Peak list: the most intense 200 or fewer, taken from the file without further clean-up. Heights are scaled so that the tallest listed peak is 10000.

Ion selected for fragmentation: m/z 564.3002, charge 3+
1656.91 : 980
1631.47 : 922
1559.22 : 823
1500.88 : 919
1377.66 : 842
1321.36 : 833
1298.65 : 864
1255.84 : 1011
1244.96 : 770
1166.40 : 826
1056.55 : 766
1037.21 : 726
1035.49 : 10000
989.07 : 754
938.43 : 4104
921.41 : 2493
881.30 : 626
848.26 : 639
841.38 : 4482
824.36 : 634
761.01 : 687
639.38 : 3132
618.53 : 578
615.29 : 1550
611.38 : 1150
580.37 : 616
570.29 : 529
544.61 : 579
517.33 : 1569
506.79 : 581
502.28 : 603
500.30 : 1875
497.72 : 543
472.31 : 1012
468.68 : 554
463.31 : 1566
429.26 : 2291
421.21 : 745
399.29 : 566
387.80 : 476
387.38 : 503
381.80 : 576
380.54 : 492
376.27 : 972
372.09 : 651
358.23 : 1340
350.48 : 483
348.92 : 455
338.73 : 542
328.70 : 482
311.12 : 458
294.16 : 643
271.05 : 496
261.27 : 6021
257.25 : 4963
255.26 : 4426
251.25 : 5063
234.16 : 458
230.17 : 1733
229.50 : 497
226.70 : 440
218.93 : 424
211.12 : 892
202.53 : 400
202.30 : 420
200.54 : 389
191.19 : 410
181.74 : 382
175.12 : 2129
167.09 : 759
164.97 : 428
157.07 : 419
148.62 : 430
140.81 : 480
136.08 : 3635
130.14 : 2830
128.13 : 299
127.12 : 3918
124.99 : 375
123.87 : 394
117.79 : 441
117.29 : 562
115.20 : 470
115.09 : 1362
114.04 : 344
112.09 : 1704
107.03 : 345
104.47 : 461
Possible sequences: {"[TMT6plex]-GAAARPPPEYYNR": "99%"}
Formula: C73[13C]4H116N21[15N]O21
Theoretical neutral mass: 1689.8790 Da
Explained intensity: 45%
Cleavages seen: 8 of 12
Neutral mass: 1689.879 Da
Order not shown by the fragments: G1-A2, P8-E9, Y10-N12
Assignments: {"112.09": "imm R-NH3", "127.12": "reporter", "128.13": "reporter", "130.14": "reporter", "136.08": "imm Y", "175.12": "y1", "230.17": "cleaved tag", "328.70": "b5++", "358.23": "b2", "421.21": "int. PPPE", "429.26": "b3", "472.31": "a4", "500.30": "b4", "615.29": "y4", "639.38": "b5-NH3", "824.36": "y6-NH3", "841.38": "y6", "921.41": "y7-NH3", "938.43": "y7", "1035.49": "y8"}

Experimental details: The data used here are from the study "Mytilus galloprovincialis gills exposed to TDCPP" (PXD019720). The analysed material came from Mytilus galloprovincialis. The sample: run type: fraction series; material: gills; mixed conditions: control, solvent control (acetone) and TDCPP 10 µg/L at 7 and 28 days; extract: high pH reversed-phase peptide fraction; fraction: fraction 3. Enzyme used for proteolysis: trypsin. Acquired on LTQ Orbitrap Elite.